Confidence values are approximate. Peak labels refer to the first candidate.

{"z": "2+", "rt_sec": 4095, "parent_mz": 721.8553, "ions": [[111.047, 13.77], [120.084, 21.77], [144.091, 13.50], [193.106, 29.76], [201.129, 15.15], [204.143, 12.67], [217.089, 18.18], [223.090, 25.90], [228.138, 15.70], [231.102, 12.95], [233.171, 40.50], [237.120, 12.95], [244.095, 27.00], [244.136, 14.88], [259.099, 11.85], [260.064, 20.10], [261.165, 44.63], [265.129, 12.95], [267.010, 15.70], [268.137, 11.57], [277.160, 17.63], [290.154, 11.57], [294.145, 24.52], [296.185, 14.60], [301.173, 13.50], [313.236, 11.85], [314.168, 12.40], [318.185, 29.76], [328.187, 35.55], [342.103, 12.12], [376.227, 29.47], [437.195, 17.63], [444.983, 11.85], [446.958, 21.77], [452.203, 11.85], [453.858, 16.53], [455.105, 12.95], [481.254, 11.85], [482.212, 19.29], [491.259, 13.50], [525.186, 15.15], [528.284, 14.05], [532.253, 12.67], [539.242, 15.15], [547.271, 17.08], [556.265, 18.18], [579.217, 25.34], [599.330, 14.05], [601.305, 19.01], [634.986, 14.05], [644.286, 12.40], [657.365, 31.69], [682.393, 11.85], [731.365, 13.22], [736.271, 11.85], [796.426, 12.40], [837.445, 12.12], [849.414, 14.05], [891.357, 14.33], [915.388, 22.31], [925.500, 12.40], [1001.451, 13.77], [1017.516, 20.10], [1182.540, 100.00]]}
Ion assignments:
120.084 → F immonium
204.143 → y2
233.171 → a2
261.165 → b2
318.185 → b3
376.227 → y4
481.254 → b4
482.212 → int(FGYN)
491.259 → y5
1182.540 → y11
ID: LFGYNEDIDTAGK, good, 90%
Calculated monoisotopic mass: 1441.6725 Da; Share of listed intensity explained: 27%; Bonds covered: 6 of 12; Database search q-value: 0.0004; Neutral mass: 1441.696 Da

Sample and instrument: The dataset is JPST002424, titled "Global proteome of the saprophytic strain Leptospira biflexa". Experimental condition: organism: Leptospira biflexa; strain: serovar Patoc strain Patoc 1 (Paris); fraction: gel section 9. Proteolysis: trypsin. Instrument for these spectra: Q Exactive.